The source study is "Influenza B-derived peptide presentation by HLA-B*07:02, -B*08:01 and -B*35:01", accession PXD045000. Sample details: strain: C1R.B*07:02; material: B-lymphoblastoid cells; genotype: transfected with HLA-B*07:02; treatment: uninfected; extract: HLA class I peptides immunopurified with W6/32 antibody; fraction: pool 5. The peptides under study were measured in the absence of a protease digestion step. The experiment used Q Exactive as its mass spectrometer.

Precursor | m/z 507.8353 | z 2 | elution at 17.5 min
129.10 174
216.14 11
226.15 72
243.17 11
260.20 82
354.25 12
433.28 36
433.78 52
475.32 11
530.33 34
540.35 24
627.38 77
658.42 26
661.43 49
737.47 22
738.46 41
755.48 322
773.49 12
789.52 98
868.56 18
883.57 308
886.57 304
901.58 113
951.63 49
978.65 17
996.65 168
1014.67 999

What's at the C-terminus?
That is leucine or isoleucine (L/I).

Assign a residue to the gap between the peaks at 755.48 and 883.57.
With a residue mass of 128.09, lysine (K) matches the gap of 128.09.

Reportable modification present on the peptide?
No, none.

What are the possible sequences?
KPKSVSKKL [0.99]

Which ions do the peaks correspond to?
216.14 → int(KS)
226.15 → b2
243.17 → y2-NH3
260.20 → y2
354.25 → b3
433.28 → b8-H2O 2+
433.78 → b8-NH3 2+
475.32 → y4
540.35 → b5
627.38 → b6
661.43 → y6
737.47 → b7-H2O
738.46 → b7-NH3
755.48 → b7
789.52 → y7
868.56 → y8-H2O
883.57 → b8
886.57 → y8
1014.67 → parent

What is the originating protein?
E3 ubiquitin-protein ligase TRIM22 (TRIM22, Q8IYM9), residues 266 to 274.

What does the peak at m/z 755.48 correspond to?
What appears at m/z 755.48 is b7, namely the first 7 residues (KPKSVSK), charge 1+.